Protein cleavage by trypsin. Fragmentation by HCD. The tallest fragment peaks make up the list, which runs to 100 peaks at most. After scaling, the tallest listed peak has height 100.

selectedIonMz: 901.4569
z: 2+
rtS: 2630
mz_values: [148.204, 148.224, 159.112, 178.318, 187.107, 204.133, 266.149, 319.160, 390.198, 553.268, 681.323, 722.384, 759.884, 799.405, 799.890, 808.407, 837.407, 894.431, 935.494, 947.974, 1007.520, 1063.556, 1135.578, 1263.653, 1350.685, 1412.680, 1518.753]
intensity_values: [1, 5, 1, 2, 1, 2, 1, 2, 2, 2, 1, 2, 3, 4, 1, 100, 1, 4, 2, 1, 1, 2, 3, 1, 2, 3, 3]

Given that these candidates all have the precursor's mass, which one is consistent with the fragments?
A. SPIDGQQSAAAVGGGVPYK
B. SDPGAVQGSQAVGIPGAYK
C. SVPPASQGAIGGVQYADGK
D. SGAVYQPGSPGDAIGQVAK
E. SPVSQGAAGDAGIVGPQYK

C = SVPPASQGAIGGVQYADGK. A count of matched b and y ions gives 0 for A, 0 for B, 15 for C, 0 for D and 2 for E.

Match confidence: 99%
Annotation:
a2: 159.112
b2: 187.107
y2: 204.133
b3-H2O: 266.149
y3: 319.160
y4: 390.198
y5: 553.268
y6: 681.323
y16^2: 759.884
y17-H2O^2: 799.405
y17-NH3^2: 799.890
y17^2: 808.407
y8: 837.407
y9: 894.431
y10: 1007.520
y12: 1135.578
y13: 1263.653
y14: 1350.685
y16: 1518.753